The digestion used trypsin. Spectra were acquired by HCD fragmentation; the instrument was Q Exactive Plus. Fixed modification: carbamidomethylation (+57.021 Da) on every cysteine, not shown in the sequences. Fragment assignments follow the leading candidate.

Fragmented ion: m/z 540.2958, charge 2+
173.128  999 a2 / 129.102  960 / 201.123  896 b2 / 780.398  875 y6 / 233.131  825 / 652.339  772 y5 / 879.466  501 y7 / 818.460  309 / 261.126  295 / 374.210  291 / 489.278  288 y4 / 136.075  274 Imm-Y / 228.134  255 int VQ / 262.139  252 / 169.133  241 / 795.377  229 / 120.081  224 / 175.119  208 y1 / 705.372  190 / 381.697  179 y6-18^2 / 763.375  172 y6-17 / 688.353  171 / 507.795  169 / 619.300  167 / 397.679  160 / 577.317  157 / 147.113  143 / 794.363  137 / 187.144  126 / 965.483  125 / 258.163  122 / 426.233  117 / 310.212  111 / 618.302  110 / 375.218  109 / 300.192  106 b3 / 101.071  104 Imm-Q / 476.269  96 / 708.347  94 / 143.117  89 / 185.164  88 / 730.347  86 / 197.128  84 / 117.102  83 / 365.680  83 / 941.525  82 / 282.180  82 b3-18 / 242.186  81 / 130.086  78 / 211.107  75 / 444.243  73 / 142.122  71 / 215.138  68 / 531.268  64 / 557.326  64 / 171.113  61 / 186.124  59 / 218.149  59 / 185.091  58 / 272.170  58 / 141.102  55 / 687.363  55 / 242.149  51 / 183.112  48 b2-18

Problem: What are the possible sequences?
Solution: SLVQYTNVR
Confidence: 0.99

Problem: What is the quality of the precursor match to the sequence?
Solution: Expected m/z 540.2958; deviation -0.1 ppm.